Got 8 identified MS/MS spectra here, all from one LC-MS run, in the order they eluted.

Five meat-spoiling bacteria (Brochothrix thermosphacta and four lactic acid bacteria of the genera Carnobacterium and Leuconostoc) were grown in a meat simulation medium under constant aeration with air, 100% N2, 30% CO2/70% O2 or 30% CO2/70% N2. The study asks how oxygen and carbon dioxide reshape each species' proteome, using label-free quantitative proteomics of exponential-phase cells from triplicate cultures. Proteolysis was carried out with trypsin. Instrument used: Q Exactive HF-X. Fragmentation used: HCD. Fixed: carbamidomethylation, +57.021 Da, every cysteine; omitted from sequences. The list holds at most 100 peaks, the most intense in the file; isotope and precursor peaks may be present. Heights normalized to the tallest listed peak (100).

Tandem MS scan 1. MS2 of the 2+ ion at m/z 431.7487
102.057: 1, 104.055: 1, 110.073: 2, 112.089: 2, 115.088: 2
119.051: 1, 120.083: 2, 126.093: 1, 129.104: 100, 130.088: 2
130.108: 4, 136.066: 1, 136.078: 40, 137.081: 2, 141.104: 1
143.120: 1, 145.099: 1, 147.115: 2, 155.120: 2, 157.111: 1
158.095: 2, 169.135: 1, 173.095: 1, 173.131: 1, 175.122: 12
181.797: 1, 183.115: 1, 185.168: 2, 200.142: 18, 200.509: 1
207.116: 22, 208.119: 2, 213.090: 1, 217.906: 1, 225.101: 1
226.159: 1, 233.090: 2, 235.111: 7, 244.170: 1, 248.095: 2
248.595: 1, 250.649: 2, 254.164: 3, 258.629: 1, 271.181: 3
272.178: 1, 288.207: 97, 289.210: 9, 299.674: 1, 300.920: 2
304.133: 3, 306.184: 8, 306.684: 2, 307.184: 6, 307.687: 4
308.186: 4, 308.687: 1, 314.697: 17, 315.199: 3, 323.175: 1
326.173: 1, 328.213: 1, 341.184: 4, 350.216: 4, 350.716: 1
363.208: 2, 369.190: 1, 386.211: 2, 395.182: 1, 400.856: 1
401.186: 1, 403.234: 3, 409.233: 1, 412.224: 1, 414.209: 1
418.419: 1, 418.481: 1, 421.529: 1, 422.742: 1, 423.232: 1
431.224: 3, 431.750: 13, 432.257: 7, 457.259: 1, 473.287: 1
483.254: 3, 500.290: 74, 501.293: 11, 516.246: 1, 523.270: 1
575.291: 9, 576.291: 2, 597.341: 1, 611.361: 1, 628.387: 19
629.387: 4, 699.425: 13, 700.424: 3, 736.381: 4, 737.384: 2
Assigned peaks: 175.12 (y1+) | 288.21 (y2+) | 403.23 (y3+) | 500.29 (y4+) | 250.65 (y4++) | 628.39 (y5+) | 314.70 (y5++) | 699.43 (y6+) | 350.22 (y6++) | 235.11 (b2+) | 363.21 (b3+) | 575.29 (b5+) | 157.11 (y1-H2O+) | 158.10 (y1-NH3+) | 271.18 (y2-NH3+) | 386.21 (y3-NH3+) | 611.36 (y5-NH3+) | 306.18 (y5-NH3++) | 207.12 (a2+) | 422.74 (precursor-H2O++) | 423.23 (precursor-NH3++) | 431.75 (precursor++) | 200.14 (int(AK)) | 213.09 (int(PD)) | 226.16 (int(KP)) | 326.17 (int(PDL)) | 341.18 (int(KPD)) | 412.22 (int(AKPD)) | 112.09 (R-NH3 immonium) | 136.08 (Y immonium) | 137.08 (Y immonium isotope) | 208.12 (a2+ isotope) | 289.21 (y2+ isotope) | 306.68 (y5-NH3++ isotope) | 315.20 (y5++ isotope) | 350.72 (y6++ isotope) | 501.29 (y4+ isotope) | 576.29 (b5+ isotope) | 629.39 (y5+ isotope) | 700.42 (y6+ isotope)
Likeliest peptide: YAKPDLR (99%)

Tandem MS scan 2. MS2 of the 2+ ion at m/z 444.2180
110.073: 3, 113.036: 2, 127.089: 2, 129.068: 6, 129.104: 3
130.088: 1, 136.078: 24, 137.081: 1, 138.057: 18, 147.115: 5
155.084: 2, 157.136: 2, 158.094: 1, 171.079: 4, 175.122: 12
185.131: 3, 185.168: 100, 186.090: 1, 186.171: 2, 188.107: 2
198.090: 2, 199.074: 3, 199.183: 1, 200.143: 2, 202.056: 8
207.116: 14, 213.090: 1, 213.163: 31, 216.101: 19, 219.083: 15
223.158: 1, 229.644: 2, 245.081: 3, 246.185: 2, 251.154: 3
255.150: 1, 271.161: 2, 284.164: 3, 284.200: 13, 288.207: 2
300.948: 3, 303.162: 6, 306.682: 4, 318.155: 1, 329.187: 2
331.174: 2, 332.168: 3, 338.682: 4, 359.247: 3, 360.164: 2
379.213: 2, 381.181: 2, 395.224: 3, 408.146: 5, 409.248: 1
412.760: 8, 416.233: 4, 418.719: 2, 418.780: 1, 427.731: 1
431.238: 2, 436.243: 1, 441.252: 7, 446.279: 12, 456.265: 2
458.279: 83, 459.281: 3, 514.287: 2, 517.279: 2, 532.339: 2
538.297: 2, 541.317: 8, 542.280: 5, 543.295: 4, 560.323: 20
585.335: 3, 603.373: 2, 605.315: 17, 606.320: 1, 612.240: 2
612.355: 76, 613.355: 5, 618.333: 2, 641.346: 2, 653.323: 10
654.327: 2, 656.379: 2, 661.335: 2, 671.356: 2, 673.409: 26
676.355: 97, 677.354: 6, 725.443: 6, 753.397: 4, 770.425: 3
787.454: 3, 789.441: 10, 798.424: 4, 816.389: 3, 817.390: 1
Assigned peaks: 147.12 (y1+) | 246.19 (y2+) | 409.25 (y3+) | 538.30 (y4+) | 653.32 (y5+) | 816.39 (y6+) | 129.10 (y1-H2O+) | 130.09 (y1-NH3+) | 318.16 (y5-H2O++) | 207.12 (a2+) | 136.08 (Y immonium) | 137.08 (Y immonium isotope) | 654.33 (y5+ isotope) | 817.39 (y6+ isotope)
Likeliest peptide: AYDEYVK (90%)

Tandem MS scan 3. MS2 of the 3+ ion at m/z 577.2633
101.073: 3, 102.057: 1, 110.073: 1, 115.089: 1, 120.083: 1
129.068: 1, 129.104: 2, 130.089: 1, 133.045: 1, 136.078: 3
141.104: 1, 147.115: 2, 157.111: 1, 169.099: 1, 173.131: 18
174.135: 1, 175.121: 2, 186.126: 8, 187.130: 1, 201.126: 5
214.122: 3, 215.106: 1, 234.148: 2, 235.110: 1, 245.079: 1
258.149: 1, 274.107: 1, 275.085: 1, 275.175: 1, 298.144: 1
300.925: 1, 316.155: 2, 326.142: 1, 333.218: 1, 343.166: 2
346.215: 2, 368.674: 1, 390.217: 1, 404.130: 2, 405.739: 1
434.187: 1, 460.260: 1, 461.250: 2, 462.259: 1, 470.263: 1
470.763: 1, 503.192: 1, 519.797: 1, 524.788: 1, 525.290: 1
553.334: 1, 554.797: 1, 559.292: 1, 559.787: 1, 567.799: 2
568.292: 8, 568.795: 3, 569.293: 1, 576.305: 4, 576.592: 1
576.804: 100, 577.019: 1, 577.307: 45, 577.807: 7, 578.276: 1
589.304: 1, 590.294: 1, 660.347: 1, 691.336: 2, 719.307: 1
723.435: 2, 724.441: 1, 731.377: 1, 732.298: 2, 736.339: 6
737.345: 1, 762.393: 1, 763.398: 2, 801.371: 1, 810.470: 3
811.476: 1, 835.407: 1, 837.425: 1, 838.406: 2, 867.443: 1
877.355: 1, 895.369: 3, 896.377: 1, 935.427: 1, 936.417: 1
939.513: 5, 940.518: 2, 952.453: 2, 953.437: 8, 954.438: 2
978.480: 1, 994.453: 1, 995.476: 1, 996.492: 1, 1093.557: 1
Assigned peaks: 147.12 (y1+) | 234.15 (y2+) | 333.22 (y3+) | 736.34 (y6+) | 368.67 (y6++) | 835.41 (y7+) | 129.07 (b2+) | 732.30 (b7+) | 895.37 (b8+) | 129.10 (y1-H2O+) | 130.09 (y1-NH3+) | 719.31 (y6-NH3+) | 877.36 (b8-H2O+) | 101.07 (a2+) | 102.06 (E immonium) | 110.07 (H immonium) | 133.05 (C(cam) immonium) | 136.08 (Y immonium) | 737.35 (y6+ isotope) | 896.38 (b8+ isotope)
Likeliest peptide: GATSHYDYVCNEVSK (99%)
Likely also present: TVDFTENAQK (2+, m/z 576.79): 201.13 (b2+) | 275.18 (y2+) | 316.16 (b3+) | 346.22 (y3+) | 460.26 (y4+) | 589.30 (y5+) | 837.43 (y7+) | 952.45 (y8+)

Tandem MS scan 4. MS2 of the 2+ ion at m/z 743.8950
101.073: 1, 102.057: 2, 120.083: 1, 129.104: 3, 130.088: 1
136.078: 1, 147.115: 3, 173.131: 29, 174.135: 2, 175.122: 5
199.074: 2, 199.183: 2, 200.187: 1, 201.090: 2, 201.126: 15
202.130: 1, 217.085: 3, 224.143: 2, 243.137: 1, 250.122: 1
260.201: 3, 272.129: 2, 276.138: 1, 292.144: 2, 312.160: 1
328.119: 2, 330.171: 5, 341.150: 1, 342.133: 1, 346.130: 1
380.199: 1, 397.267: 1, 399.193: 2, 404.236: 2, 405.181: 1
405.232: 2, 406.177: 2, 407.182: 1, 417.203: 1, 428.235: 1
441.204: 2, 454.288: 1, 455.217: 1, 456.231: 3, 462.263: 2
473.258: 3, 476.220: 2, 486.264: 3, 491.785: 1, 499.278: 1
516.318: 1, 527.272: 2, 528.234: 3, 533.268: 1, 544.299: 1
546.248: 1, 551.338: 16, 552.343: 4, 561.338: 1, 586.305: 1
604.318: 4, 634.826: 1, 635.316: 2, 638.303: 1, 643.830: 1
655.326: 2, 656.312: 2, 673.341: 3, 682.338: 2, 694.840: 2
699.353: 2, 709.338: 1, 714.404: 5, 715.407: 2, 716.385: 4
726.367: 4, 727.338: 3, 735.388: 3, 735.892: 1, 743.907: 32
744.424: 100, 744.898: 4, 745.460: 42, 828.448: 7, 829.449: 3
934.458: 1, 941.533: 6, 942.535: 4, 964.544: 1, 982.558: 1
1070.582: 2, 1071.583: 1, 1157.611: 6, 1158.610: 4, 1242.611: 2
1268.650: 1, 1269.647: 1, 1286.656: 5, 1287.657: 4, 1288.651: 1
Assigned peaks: 147.12 (y1+) | 260.20 (y2+) | 454.29 (y4+) | 551.34 (y5+) | 714.40 (y6+) | 828.45 (y7+) | 941.53 (y8+) | 1070.58 (y9+) | 1157.61 (y10+) | 1286.66 (y11+) | 643.83 (y11++) | 201.13 (b2+) | 330.17 (b3+) | 417.20 (b4+) | 546.25 (b5+) | 129.10 (y1-H2O+) | 130.09 (y1-NH3+) | 1268.65 (y11-H2O+) | 634.83 (y11-H2O++) | 635.32 (y11-NH3++) | 312.16 (b3-H2O+) | 399.19 (b4-H2O+) | 528.23 (b5-H2O+) | 173.13 (a2+) | 199.07 (int(ES-H2O)) | 217.09 (int(ES)) | 243.14 (int(IE)) | 292.14 (int(PGH)) | 328.12 (int(ESE-H2O)) | 346.13 (int(ESE)) | 405.23 (int(PGHI)) | 102.06 (E immonium) | 136.08 (Y immonium) | 174.14 (a2+ isotope) | 202.13 (b2+ isotope) | 552.34 (y5+ isotope) | 715.41 (y6+ isotope) | 829.45 (y7+ isotope) | 942.54 (y8+ isotope) | 1071.58 (y9+ isotope) | 1158.61 (y10+ isotope) | 1269.65 (y11-H2O+ isotope) | 1287.66 (y11+ isotope) | 1288.65 (y11+ 2nd isotope)
Likeliest peptide: SIESELNYPGHIK (99%)

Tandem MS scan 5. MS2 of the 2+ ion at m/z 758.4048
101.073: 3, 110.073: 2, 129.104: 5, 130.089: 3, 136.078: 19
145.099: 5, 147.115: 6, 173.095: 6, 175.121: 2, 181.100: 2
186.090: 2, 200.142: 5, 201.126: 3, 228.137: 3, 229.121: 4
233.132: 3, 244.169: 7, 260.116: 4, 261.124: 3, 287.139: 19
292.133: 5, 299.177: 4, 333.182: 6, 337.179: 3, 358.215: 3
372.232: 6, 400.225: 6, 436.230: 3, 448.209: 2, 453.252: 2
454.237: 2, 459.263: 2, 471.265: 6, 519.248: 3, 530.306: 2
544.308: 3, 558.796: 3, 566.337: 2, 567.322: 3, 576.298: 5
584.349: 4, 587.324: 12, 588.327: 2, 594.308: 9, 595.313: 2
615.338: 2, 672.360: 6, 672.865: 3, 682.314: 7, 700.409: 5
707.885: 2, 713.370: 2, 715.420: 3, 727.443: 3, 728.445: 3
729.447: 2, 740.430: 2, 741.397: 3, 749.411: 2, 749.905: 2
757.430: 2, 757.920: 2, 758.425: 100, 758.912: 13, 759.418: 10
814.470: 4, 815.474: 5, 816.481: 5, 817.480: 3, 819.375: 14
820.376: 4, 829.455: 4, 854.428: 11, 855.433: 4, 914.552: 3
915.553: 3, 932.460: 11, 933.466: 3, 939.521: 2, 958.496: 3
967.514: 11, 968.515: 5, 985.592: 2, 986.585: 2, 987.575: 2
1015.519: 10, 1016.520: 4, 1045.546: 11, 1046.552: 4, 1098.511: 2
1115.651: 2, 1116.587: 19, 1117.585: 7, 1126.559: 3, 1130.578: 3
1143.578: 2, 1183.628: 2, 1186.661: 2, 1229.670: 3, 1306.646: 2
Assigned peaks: 147.12 (y1+) | 333.18 (y3+) | 448.21 (y4+) | 519.25 (y5+) | 682.31 (y6+) | 819.38 (y7+) | 932.46 (y8+) | 1045.55 (y9+) | 1116.59 (y10+) | 558.80 (y10++) | 1229.67 (y11+) | 615.34 (y11++) | 672.36 (y12++) | 707.89 (y13++) | 173.10 (b2+) | 287.14 (b3+) | 400.23 (b4+) | 471.27 (b5+) | 584.35 (b6+) | 1183.63 (b11+) | 129.10 (y1-H2O+) | 130.09 (y1-NH3+) | 453.25 (b5-H2O+) | 454.24 (b5-NH3+) | 566.34 (b6-H2O+) | 567.32 (b6-NH3+) | 145.10 (a2+) | 372.23 (a4+) | 186.09 (int(AN)) | 200.14 (int(NI-CO)) | 228.14 (int(NI)) | 299.18 (int(ANI)) | 110.07 (H immonium) | 136.08 (Y immonium) | 672.87 (y12++ isotope) | 820.38 (y7+ isotope) | 933.47 (y8+ isotope) | 1046.55 (y9+ isotope) | 1117.59 (y10+ isotope)
Likeliest peptide: TANIALIHYADGEK (99%)

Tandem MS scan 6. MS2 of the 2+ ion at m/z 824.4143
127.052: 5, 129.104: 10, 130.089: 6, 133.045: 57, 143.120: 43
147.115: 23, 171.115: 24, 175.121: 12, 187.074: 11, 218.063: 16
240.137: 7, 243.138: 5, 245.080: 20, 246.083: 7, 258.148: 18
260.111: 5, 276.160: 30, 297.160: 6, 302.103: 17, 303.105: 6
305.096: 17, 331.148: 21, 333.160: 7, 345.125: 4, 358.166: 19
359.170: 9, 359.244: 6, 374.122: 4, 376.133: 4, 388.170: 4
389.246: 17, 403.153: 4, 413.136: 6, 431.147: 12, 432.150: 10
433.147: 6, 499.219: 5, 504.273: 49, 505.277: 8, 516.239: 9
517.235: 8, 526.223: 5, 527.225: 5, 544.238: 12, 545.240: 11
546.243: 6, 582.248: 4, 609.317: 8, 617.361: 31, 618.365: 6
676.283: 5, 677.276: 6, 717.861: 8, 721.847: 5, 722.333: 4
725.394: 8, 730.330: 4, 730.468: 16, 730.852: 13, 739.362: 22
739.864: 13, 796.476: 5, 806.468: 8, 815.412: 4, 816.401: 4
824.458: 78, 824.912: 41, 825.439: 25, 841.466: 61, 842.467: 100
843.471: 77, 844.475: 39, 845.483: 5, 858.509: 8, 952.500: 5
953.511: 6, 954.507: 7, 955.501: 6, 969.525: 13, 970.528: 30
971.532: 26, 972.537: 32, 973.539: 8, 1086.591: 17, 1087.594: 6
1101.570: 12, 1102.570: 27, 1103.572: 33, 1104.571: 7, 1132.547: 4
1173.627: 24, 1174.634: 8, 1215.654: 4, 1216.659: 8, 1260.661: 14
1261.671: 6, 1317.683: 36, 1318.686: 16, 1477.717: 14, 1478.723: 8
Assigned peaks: 147.12 (y1+) | 276.16 (y2+) | 389.25 (y3+) | 504.27 (y4+) | 617.36 (y5+) | 858.51 (y7+) | 1086.59 (y9+) | 1173.63 (y10+) | 1260.66 (y11+) | 1317.68 (y12+) | 1477.72 (y13+) | 739.36 (y13++) | 171.12 (b2+) | 331.15 (b3+) | 388.17 (b4+) | 676.28 (b7+) | 129.10 (y1-H2O+) | 130.09 (y1-NH3+) | 258.15 (y2-H2O+) | 730.85 (y13-NH3++) | 143.12 (a2+) | 815.41 (precursor-H2O++) | 218.06 (int(CG)) | 243.14 (int(IE)) | 260.11 (int(VC)) | 305.10 (int(CGS)) | 358.17 (int(DIE)) | 133.05 (C(cam) immonium) | 359.17 (int(DIE) isotope) | 505.28 (y4+ isotope) | 618.37 (y5+ isotope) | 739.86 (y13++ isotope) | 1087.59 (y9+ isotope) | 1174.63 (y10+ isotope) | 1261.67 (y11+ isotope) | 1318.69 (y12+ isotope) | 1478.72 (y13+ isotope)
Likeliest peptide: AVCGSSNNQLLDIEK (99%)

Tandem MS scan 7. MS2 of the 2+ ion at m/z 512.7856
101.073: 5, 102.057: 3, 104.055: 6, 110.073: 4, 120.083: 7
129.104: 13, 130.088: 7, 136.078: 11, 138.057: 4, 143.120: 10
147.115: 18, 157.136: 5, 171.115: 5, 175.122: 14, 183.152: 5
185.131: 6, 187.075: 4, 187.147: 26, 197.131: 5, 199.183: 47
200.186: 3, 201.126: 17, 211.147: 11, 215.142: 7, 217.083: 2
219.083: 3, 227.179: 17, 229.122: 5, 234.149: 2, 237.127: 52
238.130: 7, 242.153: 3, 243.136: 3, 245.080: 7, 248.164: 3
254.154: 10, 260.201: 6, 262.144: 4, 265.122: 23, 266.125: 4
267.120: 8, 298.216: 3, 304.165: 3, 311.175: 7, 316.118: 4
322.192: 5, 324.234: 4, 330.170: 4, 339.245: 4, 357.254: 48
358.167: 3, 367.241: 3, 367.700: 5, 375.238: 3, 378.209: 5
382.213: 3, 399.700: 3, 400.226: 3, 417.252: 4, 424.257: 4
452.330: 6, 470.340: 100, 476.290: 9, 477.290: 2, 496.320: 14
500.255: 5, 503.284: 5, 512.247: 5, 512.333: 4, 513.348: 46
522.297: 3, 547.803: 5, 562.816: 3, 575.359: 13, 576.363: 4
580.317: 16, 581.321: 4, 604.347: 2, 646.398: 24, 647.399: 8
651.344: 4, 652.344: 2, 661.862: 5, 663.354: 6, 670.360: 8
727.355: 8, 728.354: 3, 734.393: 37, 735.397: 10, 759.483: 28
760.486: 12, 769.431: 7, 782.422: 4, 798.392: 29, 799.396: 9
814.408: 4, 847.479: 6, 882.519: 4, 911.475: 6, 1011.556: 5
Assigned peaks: 175.12 (y1+) | 304.17 (y2+) | 417.25 (y3+) | 580.32 (y4+) | 727.36 (y5+) | 798.39 (y6+) | 399.70 (y6++) | 911.48 (y7+) | 227.18 (b2+) | 298.22 (b3+) | 400.23 (y3-NH3+) | 663.35 (y5-CH4SO+) | 734.39 (y6-CH4SO+) | 367.70 (y6-CH4SO++) | 847.48 (y7-CH4SO+) | 199.18 (a2+) | 102.06 (E immonium) | 104.06 (M immonium) | 136.08 (Y immonium) | 200.19 (a2+ isotope) | 581.32 (y4+ isotope) | 728.35 (y5+ isotope) | 735.40 (y6-CH4SO+ isotope) | 799.40 (y6+ isotope)
Likeliest peptide: LLAM(ox)YLER (99%)
Likely also present: VADEIEIVGIHDTK (3+, m/z 513.61): 147.12 (y1+) | 171.12 (b2+) | 248.16 (y2+) | 500.26 (y4+) | 670.36 (y6+) | 769.43 (y7+) | 882.52 (y8+) | 1011.56 (y9+)

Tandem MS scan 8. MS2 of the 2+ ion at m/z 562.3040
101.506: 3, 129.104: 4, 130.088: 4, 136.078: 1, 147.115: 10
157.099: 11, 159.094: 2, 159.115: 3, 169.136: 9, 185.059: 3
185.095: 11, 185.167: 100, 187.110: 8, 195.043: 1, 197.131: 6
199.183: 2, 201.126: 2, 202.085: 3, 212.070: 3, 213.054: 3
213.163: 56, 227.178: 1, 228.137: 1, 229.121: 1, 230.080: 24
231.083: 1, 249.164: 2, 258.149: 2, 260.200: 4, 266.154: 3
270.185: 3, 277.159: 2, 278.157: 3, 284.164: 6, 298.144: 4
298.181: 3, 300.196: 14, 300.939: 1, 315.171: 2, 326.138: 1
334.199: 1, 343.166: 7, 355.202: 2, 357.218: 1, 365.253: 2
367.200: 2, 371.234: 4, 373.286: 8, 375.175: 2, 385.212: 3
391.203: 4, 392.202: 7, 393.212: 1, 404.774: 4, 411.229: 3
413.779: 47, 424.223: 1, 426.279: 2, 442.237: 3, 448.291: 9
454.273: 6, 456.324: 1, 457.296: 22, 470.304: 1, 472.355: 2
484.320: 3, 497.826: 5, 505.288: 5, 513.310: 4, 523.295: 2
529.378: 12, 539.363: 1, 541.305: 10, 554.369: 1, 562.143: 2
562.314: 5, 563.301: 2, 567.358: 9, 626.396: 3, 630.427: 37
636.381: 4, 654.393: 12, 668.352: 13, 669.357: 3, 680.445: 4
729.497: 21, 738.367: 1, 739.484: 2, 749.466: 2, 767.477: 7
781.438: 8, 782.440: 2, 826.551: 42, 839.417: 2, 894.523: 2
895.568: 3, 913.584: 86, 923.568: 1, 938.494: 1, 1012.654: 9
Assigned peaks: 147.12 (y1+) | 278.16 (y2+) | 392.20 (y3+) | 505.29 (y4+) | 668.35 (y5+) | 781.44 (y6+) | 894.52 (y7+) | 230.08 (b2+) | 343.17 (b3+) | 129.10 (y1-H2O+) | 130.09 (y1-NH3+) | 375.18 (y3-NH3+) | 212.07 (b2-H2O+) | 213.05 (b2-NH3+) | 326.14 (b3-NH3+) | 202.09 (a2+) | 315.17 (a3+) | 136.08 (Y immonium) | 231.08 (b2+ isotope) | 669.36 (y5+ isotope) | 782.44 (y6+ isotope)
Likeliest peptide: DNLLYINMK (90%)